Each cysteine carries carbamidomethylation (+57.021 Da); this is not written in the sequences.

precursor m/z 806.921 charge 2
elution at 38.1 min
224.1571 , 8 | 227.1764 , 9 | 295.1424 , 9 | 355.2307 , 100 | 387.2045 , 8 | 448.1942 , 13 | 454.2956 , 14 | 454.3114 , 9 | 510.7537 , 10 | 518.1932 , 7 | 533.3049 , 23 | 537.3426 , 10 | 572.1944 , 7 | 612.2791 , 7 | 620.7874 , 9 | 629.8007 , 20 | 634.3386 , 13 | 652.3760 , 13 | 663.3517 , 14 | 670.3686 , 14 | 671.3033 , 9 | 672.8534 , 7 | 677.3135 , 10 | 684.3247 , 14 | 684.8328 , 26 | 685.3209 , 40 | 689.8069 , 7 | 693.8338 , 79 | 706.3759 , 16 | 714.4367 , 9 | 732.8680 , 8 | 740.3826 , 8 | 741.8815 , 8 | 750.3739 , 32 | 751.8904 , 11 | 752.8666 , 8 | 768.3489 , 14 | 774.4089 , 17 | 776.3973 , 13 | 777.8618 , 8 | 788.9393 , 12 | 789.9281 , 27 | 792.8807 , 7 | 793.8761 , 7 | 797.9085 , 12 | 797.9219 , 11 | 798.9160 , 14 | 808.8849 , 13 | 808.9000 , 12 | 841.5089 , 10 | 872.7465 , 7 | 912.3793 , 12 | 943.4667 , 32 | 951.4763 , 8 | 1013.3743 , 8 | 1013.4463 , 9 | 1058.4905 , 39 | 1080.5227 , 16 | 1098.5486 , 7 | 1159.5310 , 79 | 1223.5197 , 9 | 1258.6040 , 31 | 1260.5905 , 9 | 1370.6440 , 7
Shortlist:
- IIQVTDGSHEWTVK [99%]
Modifications: none
Theoretical neutral mass: 1611.8257 Da
Share of listed intensity explained: 58%
Bond coverage: 9 of 13
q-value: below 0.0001
Protein: Nischarin (NISCH, Q9Y2I1)
Location: 34-47
Protein's organism: Homo sapiens
Measured neutral mass: 1611.827 Da
Cleavage: one end was not made by the enzyme
Order taken from the database: G7-H9, W11-T12, V13-K14
Explained peaks:
m/z 227.1764: b2
m/z 355.2307: b3
m/z 454.2956: b4
m/z 533.3049: y4
m/z 537.3426: b5-H2O
m/z 620.7874: y11-H2O 2+
m/z 629.8007: y11 2+
m/z 652.3760: b6-H2O
m/z 670.3686: b6
m/z 684.3247: b12 2+
m/z 684.8328: y12-H2O 2+
m/z 685.3209: y12-NH3 2+
m/z 693.8338: y12 2+
m/z 750.3739: y13 2+
m/z 797.9085: parent-H2O 2+
m/z 943.4667: y8
m/z 951.4763: b9
m/z 1058.4905: y9
m/z 1080.5227: b10
m/z 1159.5310: y10
m/z 1258.6040: y11

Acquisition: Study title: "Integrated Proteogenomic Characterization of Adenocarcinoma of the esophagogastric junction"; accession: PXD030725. Sample: Homo sapiens. The sample: material: esophagogastric junction tissue. Proteolysis: trypsin. Spectra were acquired on autoflex.